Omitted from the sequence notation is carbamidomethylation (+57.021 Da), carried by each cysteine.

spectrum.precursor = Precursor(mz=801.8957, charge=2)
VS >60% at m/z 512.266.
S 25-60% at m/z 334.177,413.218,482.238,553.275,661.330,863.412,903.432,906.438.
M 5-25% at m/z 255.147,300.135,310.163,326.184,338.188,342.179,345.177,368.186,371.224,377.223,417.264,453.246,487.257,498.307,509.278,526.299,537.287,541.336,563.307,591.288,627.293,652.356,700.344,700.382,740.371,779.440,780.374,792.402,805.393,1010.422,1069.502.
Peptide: KSEHAFYLDWAVH
Certainty: 0.99
Mods: none | Molecular formula: C76H103N19O20 | Calculated monoisotopic mass: 1601.7627 Da | Share of listed intensity explained: 38% | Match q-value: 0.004 | Precursor neutral mass: 1601.777 Da | Specificity: one end was not made by the enzyme | Order taken from the database: K1-E3, V12-H13
Fragment annotation: 255.15 y2, 326.18 y3, 345.18 b3, 482.24 b4, 512.27 y4, 553.28 b5, 627.29 y5, 700.34 b6, 740.37 y6, 863.41 b7, 903.43 y7

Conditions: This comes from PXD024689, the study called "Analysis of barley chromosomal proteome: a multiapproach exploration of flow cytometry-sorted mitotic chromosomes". The sample was obtained from Hordeum vulgare. The study characterises the proteome of barley mitotic metaphase chromosomes purified by flow cytometric sorting, testing several nuclease-assisted protein extraction and peptide fractionation protocols. Enrichment of chromosomal proteins was assessed against the original root-tip homogenate and the chromosome-depleted fraction. The sample: strain: Morex. enzyme=trypsin. The mass spectrometer was maXis.